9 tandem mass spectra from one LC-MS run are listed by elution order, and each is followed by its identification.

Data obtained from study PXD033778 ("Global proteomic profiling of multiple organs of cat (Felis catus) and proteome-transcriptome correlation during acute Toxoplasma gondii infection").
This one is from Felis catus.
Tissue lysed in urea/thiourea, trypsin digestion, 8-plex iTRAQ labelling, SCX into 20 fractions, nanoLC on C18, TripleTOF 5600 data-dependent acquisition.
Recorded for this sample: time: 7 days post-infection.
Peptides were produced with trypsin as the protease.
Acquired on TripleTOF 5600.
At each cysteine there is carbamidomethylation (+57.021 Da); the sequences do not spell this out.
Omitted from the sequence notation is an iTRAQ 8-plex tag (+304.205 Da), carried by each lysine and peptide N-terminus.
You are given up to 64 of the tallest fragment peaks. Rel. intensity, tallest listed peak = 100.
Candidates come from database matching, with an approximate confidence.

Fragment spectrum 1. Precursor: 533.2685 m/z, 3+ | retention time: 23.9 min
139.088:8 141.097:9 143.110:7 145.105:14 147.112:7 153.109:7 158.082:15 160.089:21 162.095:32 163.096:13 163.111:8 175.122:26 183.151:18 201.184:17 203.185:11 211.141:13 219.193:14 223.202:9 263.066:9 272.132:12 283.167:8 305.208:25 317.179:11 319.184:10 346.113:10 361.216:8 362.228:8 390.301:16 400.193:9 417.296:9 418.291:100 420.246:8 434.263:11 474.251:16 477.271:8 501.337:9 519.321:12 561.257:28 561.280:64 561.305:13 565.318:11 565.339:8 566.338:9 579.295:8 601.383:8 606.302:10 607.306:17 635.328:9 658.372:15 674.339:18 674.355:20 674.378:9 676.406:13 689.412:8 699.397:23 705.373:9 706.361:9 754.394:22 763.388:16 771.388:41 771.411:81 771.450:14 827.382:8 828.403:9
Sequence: LM(ox)M(ox)DPLSGQNR
Estimated probability: 99%
Mods: oxidation on M2 and oxidation on M3; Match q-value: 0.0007; Protein match: RRM domain-containing protein (HNRNPR, A0ABI8A0B9); Position in protein: 203-213
Fragment assignments:
139.088 8 ?
141.097 9 ?
143.110 7 ?
145.105 14 ?
147.112 7 ?
153.109 7 ?
158.082 15 ?
160.089 21 ?
162.095 32 ?
163.096 13 ?
163.111 8 ?
175.122 26 y1
183.151 18 ?
201.184 17 ?
203.185 11 ?
211.141 13 ?
219.193 14 ?
223.202 9 ?
263.066 9 ?
272.132 12 y2-NH3
283.167 8 ?
305.208 25 ?
317.179 11 ?
319.184 10 ?
346.113 10 ?
361.216 8 ?
362.228 8 ?
390.301 16 a1
400.193 9 y3-NH3
417.296 9 ?
418.291 100 b1
420.246 8 ?
434.263 11 ?
474.251 16 y4
477.271 8 ?
501.337 9 b2-CH4SO
519.321 12 ?
561.257 28 ?
561.280 64 y5
561.305 13 ?
565.318 11 ?
565.339 8 b2
566.338 9 ?
579.295 8 ?
601.383 8 ?
606.302 10 ?
607.306 17 ?
635.328 9 ?
658.372 15 ?
674.339 18 ?
674.355 20 y6
674.378 9 ?
676.406 13 ?
689.412 8 ?
699.397 23 ?
705.373 9 ?
706.361 9 ?
754.394 22 y7-NH3
763.388 16 ?
771.388 41 ?
771.411 81 y7
771.450 14 ?
827.382 8 b4
828.403 9 ?

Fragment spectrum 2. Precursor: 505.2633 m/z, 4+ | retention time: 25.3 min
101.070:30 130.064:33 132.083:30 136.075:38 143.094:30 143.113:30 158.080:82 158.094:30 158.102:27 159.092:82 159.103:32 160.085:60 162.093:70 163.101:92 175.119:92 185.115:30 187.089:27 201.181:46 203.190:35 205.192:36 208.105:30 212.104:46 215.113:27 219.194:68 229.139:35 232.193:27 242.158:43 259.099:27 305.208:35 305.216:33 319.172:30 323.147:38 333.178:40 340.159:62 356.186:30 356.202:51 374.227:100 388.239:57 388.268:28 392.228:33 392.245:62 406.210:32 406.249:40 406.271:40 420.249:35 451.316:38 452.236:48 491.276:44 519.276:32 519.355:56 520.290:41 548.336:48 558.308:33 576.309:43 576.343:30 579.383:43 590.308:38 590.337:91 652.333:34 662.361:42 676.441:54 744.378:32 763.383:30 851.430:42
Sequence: SPSWQQPNQAALSSGR
Estimated probability: 90%
Mods: only the fixed ones; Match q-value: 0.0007; Protein match: PDZ and LIM domain 5 (PDLIM5, A0ABI7XWW3); Position in protein: 450-465
Fragment assignments:
101.070 30 immonium Q
130.064 33 ?
132.083 30 ?
136.075 38 ?
143.094 30 ?
143.113 30 ?
158.080 82 ?
158.094 30 y1-NH3
158.102 27 ?
159.092 82 immonium W
159.103 32 ?
160.085 60 ?
162.093 70 ?
163.101 92 ?
175.119 92 y1
185.115 30 ?
187.089 27 ?
201.181 46 ?
203.190 35 ?
205.192 36 ?
208.105 30 ?
212.104 46 ?
215.113 27 y2-NH3
219.194 68 ?
229.139 35 ?
232.193 27 ?
242.158 43 ?
259.099 27 ?
305.208 35 ?
305.216 33 ?
319.172 30 y3
323.147 38 ?
333.178 40 ?
340.159 62 int QPN
356.186 30 ?
356.202 51 ?
374.227 100 ?
388.239 57 ?
388.268 28 ?
392.228 33 ?
392.245 62 b1
406.210 32 y4
406.249 40 ?
406.271 40 ?
420.249 35 ?
451.316 38 ?
452.236 48 y9^2
491.276 44 ?
519.276 32 ?
519.355 56 ?
520.290 41 ?
548.336 48 a3
558.308 33 ?
576.309 43 ?
576.343 30 ?
579.383 43 ?
590.308 38 ?
590.337 91 ?
652.333 34 ?
662.361 42 ?
676.441 54 ?
744.378 32 ?
763.383 30 ?
851.430 42 ?

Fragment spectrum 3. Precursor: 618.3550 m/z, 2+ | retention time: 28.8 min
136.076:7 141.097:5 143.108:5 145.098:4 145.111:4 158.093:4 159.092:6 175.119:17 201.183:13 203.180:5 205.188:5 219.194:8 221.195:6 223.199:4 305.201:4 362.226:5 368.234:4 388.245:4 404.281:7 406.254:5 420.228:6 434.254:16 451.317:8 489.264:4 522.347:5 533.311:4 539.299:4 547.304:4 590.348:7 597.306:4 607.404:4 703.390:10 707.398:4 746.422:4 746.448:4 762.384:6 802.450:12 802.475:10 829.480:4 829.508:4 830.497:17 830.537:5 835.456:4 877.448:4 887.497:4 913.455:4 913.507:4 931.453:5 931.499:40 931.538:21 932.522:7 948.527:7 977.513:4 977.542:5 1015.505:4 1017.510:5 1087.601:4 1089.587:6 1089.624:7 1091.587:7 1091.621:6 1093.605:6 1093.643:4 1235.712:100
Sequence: EVGVGMALR
Estimated probability: 99%
Mods: only the fixed ones; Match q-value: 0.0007
Fragment assignments:
136.076 7 ?
141.097 5 ?
143.108 5 ?
145.098 4 ?
145.111 4 ?
158.093 4 y1-NH3
159.092 6 ?
175.119 17 y1
201.183 13 ?
203.180 5 ?
205.188 5 ?
219.194 8 ?
221.195 6 ?
223.199 4 ?
305.201 4 ?
362.226 5 ?
368.234 4 ?
388.245 4 ?
404.281 7 ?
406.254 5 a1
420.228 6 ?
434.254 16 b1
451.317 8 ?
489.264 4 ?
522.347 5 ?
533.311 4 ?
539.299 4 ?
547.304 4 y5
590.348 7 b3
597.306 4 ?
607.404 4 ?
703.390 10 y7
707.398 4 ?
746.422 4 b5
746.448 4 ?
762.384 6 ?
802.450 12 y8
802.475 10 ?
829.480 4 ?
829.508 4 ?
830.497 17 ?
830.537 5 ?
835.456 4 ?
877.448 4 ?
887.497 4 ?
913.455 4 ?
913.507 4 ?
931.453 5 ?
931.499 40 ?
931.538 21 ?
932.522 7 ?
948.527 7 b7
977.513 4 ?
977.542 5 ?
1015.505 4 ?
1017.510 5 ?
1087.601 4 ?
1089.587 6 ?
1089.624 7 ?
1091.587 7 ?
1091.621 6 ?
1093.605 6 ?
1093.643 4 ?
1235.712 100 p

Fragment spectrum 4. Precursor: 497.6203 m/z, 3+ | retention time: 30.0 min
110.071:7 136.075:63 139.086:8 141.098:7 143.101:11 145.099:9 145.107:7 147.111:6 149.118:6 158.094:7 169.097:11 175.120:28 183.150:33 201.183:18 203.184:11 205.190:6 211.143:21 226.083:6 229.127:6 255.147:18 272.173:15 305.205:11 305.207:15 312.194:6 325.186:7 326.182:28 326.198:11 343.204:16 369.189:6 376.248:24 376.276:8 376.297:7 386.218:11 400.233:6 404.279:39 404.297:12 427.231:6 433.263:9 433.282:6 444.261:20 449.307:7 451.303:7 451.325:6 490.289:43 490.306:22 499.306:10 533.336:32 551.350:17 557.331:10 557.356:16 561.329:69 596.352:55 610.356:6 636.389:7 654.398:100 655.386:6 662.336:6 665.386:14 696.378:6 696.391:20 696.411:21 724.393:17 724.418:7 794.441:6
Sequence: AGGAYLPLTPAR
Estimated probability: 99%
Mods: only the fixed ones; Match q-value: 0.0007; Protein match: long-chain-fatty-acid--CoA ligase (SLC27A3, A0ABI7WR26); Position in protein: 631-642
Fragment assignments:
110.071 7 ?
136.075 63 immonium Y
139.086 8 ?
141.098 7 ?
143.101 11 ?
145.099 9 ?
145.107 7 ?
147.111 6 ?
149.118 6 ?
158.094 7 y1-NH3
169.097 11 int PA
175.120 28 y1
183.150 33 int LP-CO
201.183 18 ?
203.184 11 ?
205.190 6 ?
211.143 21 int LP
226.083 6 ?
229.127 6 y2-NH3
255.147 18 ?
272.173 15 ?
305.205 11 ?
305.207 15 ?
312.194 6 int PLT
325.186 7 ?
326.182 28 y3-NH3
326.198 11 ?
343.204 16 y3
369.189 6 ?
376.248 24 b1
376.276 8 ?
376.297 7 ?
386.218 11 ?
400.233 6 ?
404.279 39 ?
404.297 12 ?
427.231 6 y4-NH3
433.263 9 b2
433.282 6 ?
444.261 20 y4
449.307 7 ?
451.303 7 ?
451.325 6 ?
490.289 43 b3
490.306 22 ?
499.306 10 ?
533.336 32 a4
551.350 17 ?
557.331 10 y5
557.356 16 ?
561.329 69 b4
596.352 55 ?
610.356 6 ?
636.389 7 y6-H2O
654.398 100 y6
655.386 6 ?
662.336 6 ?
665.386 14 ?
696.378 6 ?
696.391 20 a5
696.411 21 ?
724.393 17 b5
724.418 7 ?
794.441 6 ?

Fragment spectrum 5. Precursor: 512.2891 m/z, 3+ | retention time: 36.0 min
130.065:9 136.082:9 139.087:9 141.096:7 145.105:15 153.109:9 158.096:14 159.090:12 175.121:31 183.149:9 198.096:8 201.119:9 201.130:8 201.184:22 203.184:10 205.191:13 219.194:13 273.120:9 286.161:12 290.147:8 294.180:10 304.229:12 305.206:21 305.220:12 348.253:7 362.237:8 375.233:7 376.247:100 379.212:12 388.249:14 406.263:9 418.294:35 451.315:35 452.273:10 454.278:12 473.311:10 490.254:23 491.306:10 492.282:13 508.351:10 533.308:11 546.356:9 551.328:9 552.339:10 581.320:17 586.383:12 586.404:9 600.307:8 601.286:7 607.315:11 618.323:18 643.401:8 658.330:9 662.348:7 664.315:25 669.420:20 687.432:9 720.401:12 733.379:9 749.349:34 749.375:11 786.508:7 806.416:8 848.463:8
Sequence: APLTVMQSIDR
Estimated probability: 99%
Mods: only the fixed ones; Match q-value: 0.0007; Protein match: Microtubule actin crosslinking factor 1 (MACF1, A0ABI8AGN4); Position in protein: 2516-2526
Fragment assignments:
130.065 9 ?
136.082 9 ?
139.087 9 ?
141.096 7 ?
145.105 15 ?
153.109 9 ?
158.096 14 ?
159.090 12 ?
175.121 31 y1
183.149 9 ?
198.096 8 ?
201.119 9 ?
201.130 8 ?
201.184 22 ?
203.184 10 ?
205.191 13 ?
219.194 13 ?
273.120 9 y2-NH3
286.161 12 ?
290.147 8 y2
294.180 10 ?
304.229 12 ?
305.206 21 ?
305.220 12 ?
348.253 7 a1
362.237 8 ?
375.233 7 ?
376.247 100 b1
379.212 12 ?
388.249 14 ?
406.263 9 ?
418.294 35 ?
451.315 35 ?
452.273 10 ?
454.278 12 ?
473.311 10 b2
490.254 23 y4
491.306 10 ?
492.282 13 ?
508.351 10 ?
533.308 11 ?
546.356 9 ?
551.328 9 ?
552.339 10 ?
581.320 17 ?
586.383 12 b3
586.404 9 ?
600.307 8 y5-H2O
601.286 7 y5-NH3
607.315 11 ?
618.323 18 y5
643.401 8 ?
658.330 9 ?
662.348 7 ?
664.315 25 ?
669.420 20 b4-H2O
687.432 9 b4
720.401 12 ?
733.379 9 ?
749.349 34 y6
749.375 11 ?
786.508 7 b5
806.416 8 ?
848.463 8 ?

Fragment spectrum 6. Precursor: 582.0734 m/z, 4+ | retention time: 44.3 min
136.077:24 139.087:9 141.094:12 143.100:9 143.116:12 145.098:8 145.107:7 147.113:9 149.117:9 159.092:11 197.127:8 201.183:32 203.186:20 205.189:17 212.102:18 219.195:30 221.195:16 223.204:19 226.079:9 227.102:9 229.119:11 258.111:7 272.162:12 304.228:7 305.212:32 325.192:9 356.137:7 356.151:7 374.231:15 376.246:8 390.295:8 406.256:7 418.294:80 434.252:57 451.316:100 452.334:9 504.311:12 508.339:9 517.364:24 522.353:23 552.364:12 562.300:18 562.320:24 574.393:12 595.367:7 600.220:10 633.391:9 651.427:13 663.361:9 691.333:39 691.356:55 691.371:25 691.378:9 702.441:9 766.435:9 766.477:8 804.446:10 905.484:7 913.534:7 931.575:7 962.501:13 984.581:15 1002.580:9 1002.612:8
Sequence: EQEITGLQNELDSLK
Estimated probability: 99%
Mods: only the fixed ones; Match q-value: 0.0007; Protein match: Ribosome receptor lysine/proline rich domain-containing protein (KTN1, A0ABI7YP03); Position in protein: 982-996
Fragment assignments:
136.077 24 ?
139.087 9 ?
141.094 12 ?
143.100 9 ?
143.116 12 ?
145.098 8 ?
145.107 7 ?
147.113 9 ?
149.117 9 ?
159.092 11 ?
197.127 8 ?
201.183 32 ?
203.186 20 ?
205.189 17 ?
212.102 18 ?
219.195 30 ?
221.195 16 ?
223.204 19 ?
226.079 9 ?
227.102 9 ?
229.119 11 ?
258.111 7 ?
272.162 12 int ITG
304.228 7 ?
305.212 32 whole tag
325.192 9 ?
356.137 7 ?
356.151 7 ?
374.231 15 ?
376.246 8 ?
390.295 8 ?
406.256 7 a1
418.294 80 ?
434.252 57 b1
451.316 100 y1
452.334 9 ?
504.311 12 ?
508.339 9 ?
517.364 24 ?
522.353 23 ?
552.364 12 ?
562.300 18 ?
562.320 24 b2
574.393 12 ?
595.367 7 ?
600.220 10 ?
633.391 9 ?
651.427 13 y3
663.361 9 a3
691.333 39 ?
691.356 55 b3
691.371 25 ?
691.378 9 ?
702.441 9 ?
766.435 9 ?
766.477 8 ?
804.446 10 b4
905.484 7 b5
913.534 7 ?
931.575 7 ?
962.501 13 b6
984.581 15 ?
1002.580 9 ?
1002.612 8 ?

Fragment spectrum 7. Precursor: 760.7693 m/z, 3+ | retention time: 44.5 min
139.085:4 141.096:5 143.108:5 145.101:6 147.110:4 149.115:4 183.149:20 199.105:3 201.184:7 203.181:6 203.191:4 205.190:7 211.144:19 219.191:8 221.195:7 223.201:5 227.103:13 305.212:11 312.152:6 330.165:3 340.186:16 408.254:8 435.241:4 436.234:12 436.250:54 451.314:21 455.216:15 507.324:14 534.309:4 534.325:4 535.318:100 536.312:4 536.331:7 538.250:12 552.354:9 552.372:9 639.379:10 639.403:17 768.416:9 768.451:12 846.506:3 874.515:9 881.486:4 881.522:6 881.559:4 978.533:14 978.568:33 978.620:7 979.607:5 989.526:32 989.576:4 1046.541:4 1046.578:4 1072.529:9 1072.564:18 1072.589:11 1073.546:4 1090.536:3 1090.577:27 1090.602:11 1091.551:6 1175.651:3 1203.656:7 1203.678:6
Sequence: MVPELDTIVPLESTK
Estimated probability: 99%
Mods: only the fixed ones; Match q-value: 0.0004; Protein match: Propionyl-CoA carboxylase beta chain, mitochondrial (PCCB, A0ABI7ZH36); Position in protein: 390-404
Fragment assignments:
139.085 4 ?
141.096 5 ?
143.108 5 ?
145.101 6 ?
147.110 4 ?
149.115 4 ?
183.149 20 int PL-CO
199.105 3 ?
201.184 7 ?
203.181 6 ?
203.191 4 ?
205.190 7 ?
211.144 19 int PL
219.191 8 ?
221.195 7 ?
223.201 5 ?
227.103 13 int PE
305.212 11 whole tag
312.152 6 ?
330.165 3 int LDT
340.186 16 int PEL
408.254 8 a1
435.241 4 ?
436.234 12 ?
436.250 54 b1
451.314 21 y1
455.216 15 int PELD
507.324 14 a2
534.309 4 ?
534.325 4 ?
535.318 100 b2
536.312 4 ?
536.331 7 ?
538.250 12 ?
552.354 9 ?
552.372 9 y2
639.379 10 ?
639.403 17 y3
768.416 9 ?
768.451 12 y4
846.506 3 a5
874.515 9 b5
881.486 4 ?
881.522 6 y5
881.559 4 ?
978.533 14 ?
978.568 33 y6
978.620 7 ?
979.607 5 ?
989.526 32 b6
989.576 4 ?
1046.541 4 ?
1046.578 4 ?
1072.529 9 ?
1072.564 18 b7-H2O
1072.589 11 ?
1073.546 4 ?
1090.536 3 ?
1090.577 27 b7
1090.602 11 ?
1091.551 6 ?
1175.651 3 ?
1203.656 7 b8
1203.678 6 ?

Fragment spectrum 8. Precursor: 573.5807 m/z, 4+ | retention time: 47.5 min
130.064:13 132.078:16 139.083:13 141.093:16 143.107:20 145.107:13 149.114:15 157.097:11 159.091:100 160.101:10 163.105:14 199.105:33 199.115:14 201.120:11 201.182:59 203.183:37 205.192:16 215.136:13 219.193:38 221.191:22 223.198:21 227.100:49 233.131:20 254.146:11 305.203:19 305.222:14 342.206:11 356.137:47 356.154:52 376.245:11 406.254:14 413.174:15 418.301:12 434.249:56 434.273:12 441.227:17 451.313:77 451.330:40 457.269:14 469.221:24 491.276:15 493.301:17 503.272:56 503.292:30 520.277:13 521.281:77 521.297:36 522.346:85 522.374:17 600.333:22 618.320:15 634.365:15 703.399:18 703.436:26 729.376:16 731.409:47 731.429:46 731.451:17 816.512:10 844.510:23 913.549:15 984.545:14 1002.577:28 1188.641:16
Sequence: ESPLISAWPEELIAK
Estimated probability: 99%
Mods: only the fixed ones; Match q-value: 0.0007; Protein match: Hexose-6-phosphate dehydrogenase/glucose 1-dehydrogenase (H6PD, A0ABI8AH70); Position in protein: 721-735
Fragment assignments:
130.064 13 ?
132.078 16 ?
139.083 13 ?
141.093 16 ?
143.107 20 ?
145.107 13 ?
149.114 15 ?
157.097 11 ?
159.091 100 immonium W
160.101 10 ?
163.105 14 ?
199.105 33 ?
199.115 14 ?
201.120 11 ?
201.182 59 ?
203.183 37 ?
205.192 16 ?
215.136 13 ?
219.193 38 ?
221.191 22 ?
223.198 21 ?
227.100 49 ?
233.131 20 ?
254.146 11 ?
305.203 19 ?
305.222 14 ?
342.206 11 ?
356.137 47 ?
356.154 52 ?
376.245 11 ?
406.254 14 a1
413.174 15 ?
418.301 12 ?
434.249 56 b1
434.273 12 ?
441.227 17 ?
451.313 77 y1
451.330 40 ?
457.269 14 ?
469.221 24 int PEEL
491.276 15 ?
493.301 17 a2
503.272 56 b2-H2O
503.292 30 ?
520.277 13 ?
521.281 77 b2
521.297 36 ?
522.346 85 y2
522.374 17 ?
600.333 22 b3-H2O
618.320 15 b3
634.365 15 ?
703.399 18 ?
703.436 26 ?
729.376 16 ?
731.409 47 ?
731.429 46 b4
731.451 17 ?
816.512 10 ?
844.510 23 b5
913.549 15 ?
984.545 14 b7-H2O
1002.577 28 b7
1188.641 16 b8

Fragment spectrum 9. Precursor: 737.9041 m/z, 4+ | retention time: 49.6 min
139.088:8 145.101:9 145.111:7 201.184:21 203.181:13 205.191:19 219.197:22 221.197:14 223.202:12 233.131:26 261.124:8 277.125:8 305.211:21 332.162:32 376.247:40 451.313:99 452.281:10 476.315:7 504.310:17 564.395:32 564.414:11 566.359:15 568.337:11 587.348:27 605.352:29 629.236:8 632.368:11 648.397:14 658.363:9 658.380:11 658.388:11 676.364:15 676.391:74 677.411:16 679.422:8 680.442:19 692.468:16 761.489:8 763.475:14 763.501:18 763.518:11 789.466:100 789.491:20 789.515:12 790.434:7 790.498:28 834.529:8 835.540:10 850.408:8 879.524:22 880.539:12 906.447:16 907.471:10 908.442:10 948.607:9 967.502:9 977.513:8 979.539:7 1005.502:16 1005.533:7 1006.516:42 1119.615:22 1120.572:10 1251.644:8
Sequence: AQTALPYAMNSEFSSVLAAQLK
Estimated probability: 90%
Mods: only the fixed ones; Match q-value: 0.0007; Protein match: Vesicle-associated membrane protein 7 (VAMP7, A0ABI7VRH0); Position in protein: 94-115
Fragment assignments:
139.088 8 ?
145.101 9 ?
145.111 7 ?
201.184 21 ?
203.181 13 ?
205.191 19 ?
219.197 22 ?
221.197 14 ?
223.202 12 ?
233.131 26 ?
261.124 8 ?
277.125 8 ?
305.211 21 whole tag
332.162 32 ?
376.247 40 b1
451.313 99 y1
452.281 10 ?
476.315 7 a2
504.310 17 b2
564.395 32 y2
564.414 11 ?
566.359 15 ?
568.337 11 ?
587.348 27 b3-H2O
605.352 29 b3
629.236 8 ?
632.368 11 ?
648.397 14 a4
658.363 9 ?
658.380 11 b4-H2O
658.388 11 ?
676.364 15 ?
676.391 74 b4
677.411 16 ?
679.422 8 ?
680.442 19 ?
692.468 16 y3
761.489 8 ?
763.475 14 ?
763.501 18 y4
763.518 11 ?
789.466 100 b5
789.491 20 ?
789.515 12 ?
790.434 7 ?
790.498 28 ?
834.529 8 y5
835.540 10 ?
850.408 8 ?
879.524 22 ?
880.539 12 ?
906.447 16 ?
907.471 10 ?
908.442 10 ?
948.607 9 ?
967.502 9 ?
977.513 8 ?
979.539 7 ?
1005.502 16 ?
1005.533 7 ?
1006.516 42 ?
1119.615 22 ?
1120.572 10 ?
1251.644 8 b9